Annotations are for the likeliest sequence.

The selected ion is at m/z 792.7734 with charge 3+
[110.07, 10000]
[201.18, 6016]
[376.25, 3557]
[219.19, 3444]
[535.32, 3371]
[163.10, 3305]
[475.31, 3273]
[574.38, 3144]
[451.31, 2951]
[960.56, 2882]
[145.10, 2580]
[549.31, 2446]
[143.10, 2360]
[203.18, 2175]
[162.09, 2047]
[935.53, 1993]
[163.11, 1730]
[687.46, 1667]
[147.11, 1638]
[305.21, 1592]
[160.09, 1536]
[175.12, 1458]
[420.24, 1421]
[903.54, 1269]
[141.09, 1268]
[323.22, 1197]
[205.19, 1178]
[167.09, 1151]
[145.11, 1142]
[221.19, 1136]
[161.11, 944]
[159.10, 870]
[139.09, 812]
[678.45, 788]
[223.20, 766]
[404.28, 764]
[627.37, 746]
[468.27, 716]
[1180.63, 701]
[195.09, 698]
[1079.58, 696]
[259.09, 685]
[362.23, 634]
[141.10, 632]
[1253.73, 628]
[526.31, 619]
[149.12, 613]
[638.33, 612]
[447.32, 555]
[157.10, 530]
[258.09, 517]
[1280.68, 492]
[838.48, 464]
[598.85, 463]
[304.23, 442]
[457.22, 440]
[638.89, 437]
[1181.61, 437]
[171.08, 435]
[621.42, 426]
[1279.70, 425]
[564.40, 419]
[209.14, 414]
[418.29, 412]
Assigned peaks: 110.07 imm. H | 167.09 internal GH-28 | 195.09 internal GH | 258.09 internal PC[Carbamidomethyl] | 305.21 whole tag | 376.25 b1 | 447.32 a2 | 451.31 y1 | 468.27 y6^2+ | 475.31 b2 | 549.31 b8^2+ | 564.40 y2 | 574.38 b3 | 598.85 b9^2+ | 621.42 y3 | 678.45 y4 | 687.46 b4 | 838.48 y5 | 903.54 b6 | 935.53 y6 | 960.56 b7 | 1079.58 y8 | 1180.63 y9 | 1279.70 y10
First choice: [iTRAQ8plex]-AVVITDGHVTGSPC[Carbamidomethyl]GGIK[iTRAQ8plex]
Reliability: 0.99
Elemental formula: C89[13C]14H174N28[15N]2O31S; Monoisotopic mass: 2375.3092 Da; Precursor mass error: -4.6 ppm; Backbone bonds with an ion: 15 of 17; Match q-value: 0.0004; Source protein: Collagen alpha-2(VI) chain (COL6A2, P12110); Position in protein: 157-174; Organism: Homo sapiens; Measured neutral mass: 2375.298 Da

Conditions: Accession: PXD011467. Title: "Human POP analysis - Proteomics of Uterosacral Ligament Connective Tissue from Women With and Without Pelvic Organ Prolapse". This one is from Homo sapiens. Experimental condition: material: uterosacral ligament connective tissue. The peptides come from proteins digested with trypsin. The mass spectrometer used for acquisition was Q Exactive.